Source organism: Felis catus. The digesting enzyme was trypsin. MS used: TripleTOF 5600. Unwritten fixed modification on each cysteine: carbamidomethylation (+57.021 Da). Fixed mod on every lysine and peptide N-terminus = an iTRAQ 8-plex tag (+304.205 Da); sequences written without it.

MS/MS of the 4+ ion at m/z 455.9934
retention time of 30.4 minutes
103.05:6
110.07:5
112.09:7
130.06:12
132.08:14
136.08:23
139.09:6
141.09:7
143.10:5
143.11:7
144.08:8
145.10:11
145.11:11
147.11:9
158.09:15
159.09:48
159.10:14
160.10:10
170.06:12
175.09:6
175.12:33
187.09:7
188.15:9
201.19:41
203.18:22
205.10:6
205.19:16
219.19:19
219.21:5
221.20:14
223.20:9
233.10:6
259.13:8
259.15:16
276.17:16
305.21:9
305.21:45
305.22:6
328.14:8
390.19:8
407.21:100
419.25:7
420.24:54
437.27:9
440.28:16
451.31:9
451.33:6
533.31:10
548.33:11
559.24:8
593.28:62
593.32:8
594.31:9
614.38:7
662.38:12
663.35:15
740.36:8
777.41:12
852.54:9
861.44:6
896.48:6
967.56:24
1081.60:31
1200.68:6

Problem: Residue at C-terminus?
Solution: R (arginine).

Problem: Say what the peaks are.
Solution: 175.12 [y1 +R], 407.21 [y3 +MT], 593.28 [y4 +W], 740.36 [y5 +F], 420.24 [b1 +D], 852.54 [b2 +K], 967.56 [b3 +D], 1081.60 [b4 +N], 158.09 [y1-NH3], 205.10 [MT-CO internal], 233.10 [MT internal], 548.33 [KD internal], 662.38 [KDN internal], 112.09 [immonium R-NH3], 159.09 [immonium W]

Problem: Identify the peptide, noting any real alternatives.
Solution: DKDNFWMTR
Estimated confidence: 99%